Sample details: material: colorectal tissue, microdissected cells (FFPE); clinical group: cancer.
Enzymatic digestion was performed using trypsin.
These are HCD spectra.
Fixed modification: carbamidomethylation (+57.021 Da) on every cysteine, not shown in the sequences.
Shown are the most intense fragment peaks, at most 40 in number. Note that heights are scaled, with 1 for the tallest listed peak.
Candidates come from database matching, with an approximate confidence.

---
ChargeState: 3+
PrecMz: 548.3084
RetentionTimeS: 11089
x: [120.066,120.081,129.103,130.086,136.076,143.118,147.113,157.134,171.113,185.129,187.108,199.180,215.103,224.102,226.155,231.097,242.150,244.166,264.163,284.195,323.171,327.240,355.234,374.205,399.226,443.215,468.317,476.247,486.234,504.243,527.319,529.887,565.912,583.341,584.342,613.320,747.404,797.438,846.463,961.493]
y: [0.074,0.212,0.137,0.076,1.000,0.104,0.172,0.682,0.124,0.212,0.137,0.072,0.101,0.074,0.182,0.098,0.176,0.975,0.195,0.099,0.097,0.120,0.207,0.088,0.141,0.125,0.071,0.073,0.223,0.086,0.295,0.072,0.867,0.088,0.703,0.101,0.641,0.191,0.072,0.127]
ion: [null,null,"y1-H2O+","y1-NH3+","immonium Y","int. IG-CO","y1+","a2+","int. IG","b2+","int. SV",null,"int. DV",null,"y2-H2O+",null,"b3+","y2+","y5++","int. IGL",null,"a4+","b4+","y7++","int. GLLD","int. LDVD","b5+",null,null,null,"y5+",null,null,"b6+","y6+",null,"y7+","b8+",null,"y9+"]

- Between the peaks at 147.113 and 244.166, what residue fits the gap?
  They sit 97.053 apart, and that matches proline (P) (residue mass 97.053).

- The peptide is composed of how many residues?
  The peptide is 16 residues long.

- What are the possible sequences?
  AIGLLDVDVYGPSVPK
ID confidence: near certain

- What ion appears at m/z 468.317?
  m/z 468.317 = b5+; the first 5 residues (AIGLL), charge 1+.

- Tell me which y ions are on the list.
  y1, y2, y5, y6, y7 and y9.